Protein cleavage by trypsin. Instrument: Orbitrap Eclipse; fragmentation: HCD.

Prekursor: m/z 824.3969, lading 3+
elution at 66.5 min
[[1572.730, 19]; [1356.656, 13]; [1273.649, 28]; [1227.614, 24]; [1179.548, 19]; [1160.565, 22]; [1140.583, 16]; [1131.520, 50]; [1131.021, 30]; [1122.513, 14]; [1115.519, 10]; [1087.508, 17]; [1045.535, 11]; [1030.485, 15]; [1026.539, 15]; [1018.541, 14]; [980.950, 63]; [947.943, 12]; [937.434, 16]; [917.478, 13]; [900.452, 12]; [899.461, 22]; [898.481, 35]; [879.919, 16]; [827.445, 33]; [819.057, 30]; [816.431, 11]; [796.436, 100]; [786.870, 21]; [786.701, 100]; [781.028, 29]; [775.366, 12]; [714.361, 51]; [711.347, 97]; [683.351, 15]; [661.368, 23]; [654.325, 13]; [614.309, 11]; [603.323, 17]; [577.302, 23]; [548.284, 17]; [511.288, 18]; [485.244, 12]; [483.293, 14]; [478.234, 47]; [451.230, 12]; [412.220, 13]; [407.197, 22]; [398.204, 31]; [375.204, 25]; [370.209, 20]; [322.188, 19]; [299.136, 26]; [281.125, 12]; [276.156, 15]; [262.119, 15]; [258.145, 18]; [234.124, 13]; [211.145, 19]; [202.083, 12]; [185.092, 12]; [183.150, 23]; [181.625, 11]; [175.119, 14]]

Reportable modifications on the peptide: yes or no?
No, there is none to report.

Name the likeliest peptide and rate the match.
IPSNVSDSVSEESNQALHVAMEK
ID confidence: 0.99
Could also be: n/a

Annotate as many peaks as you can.
a2 (183.150) | int. PS (185.092) | int. SN (202.083) | b2 (211.145) | y2-H2O (258.145) | y2 (276.156) | int. PSN-H2O (281.125) | int. PSN (299.136) | int. ALH (322.188) | int. PSNV (398.204) | y3 (407.197) | b4 (412.220) | y4 (478.234) | a5 (483.293) | b5 (511.288) | y5 (577.302) | y11++ (614.309) | y6 (714.361) | y22+++ (786.701) | y14++ (786.870) | y7 (827.445) | y16++ (879.919) | y8 (898.481) | y17++ (937.434) | b18++ (947.943) | y18++ (980.950) | y9 (1026.539) | y19++ (1030.485) | y20++ (1087.508) | b11 (1115.519) | y21-NH3++ (1122.513) | y21++ (1131.021) | y21++ 13C (1131.520) | y10 (1140.583) | y22++ (1179.548) | y11 (1227.614) | y12 (1356.656) | y14 (1572.730)